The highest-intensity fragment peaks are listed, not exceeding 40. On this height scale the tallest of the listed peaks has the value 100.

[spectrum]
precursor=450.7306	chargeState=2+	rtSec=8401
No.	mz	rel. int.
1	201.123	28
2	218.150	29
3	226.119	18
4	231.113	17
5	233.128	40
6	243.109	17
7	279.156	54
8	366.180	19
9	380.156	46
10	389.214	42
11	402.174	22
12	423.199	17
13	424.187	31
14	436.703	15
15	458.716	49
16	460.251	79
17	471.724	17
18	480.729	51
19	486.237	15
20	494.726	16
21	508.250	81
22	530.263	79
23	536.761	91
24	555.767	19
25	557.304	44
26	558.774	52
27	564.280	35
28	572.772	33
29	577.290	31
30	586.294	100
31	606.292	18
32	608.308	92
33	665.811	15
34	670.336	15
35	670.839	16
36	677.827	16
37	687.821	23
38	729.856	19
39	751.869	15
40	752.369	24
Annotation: 586.29 (y5), 201.12 (b2)
Top candidate: VTNGQPER, probability 90%
Mass error: +0.6 ppm
Backbone bonds with an ion: 2 of 7
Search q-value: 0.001
From protein: Lysophospholipase L2, putative (CT2271, Q8KA96)
Position in protein: 5-12
Organism: Chlorobaculum tepidum
Order taken from the database: V1-T2, G4-R8

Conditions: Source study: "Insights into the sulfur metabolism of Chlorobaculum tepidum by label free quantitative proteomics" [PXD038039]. The analysed material came from Chlorobaculum tepidum TLS. Experimental condition: material: whole cell lysate; time: 20 hours post incubation. Digestion was done with trypsin. Fragmentation type: HCD.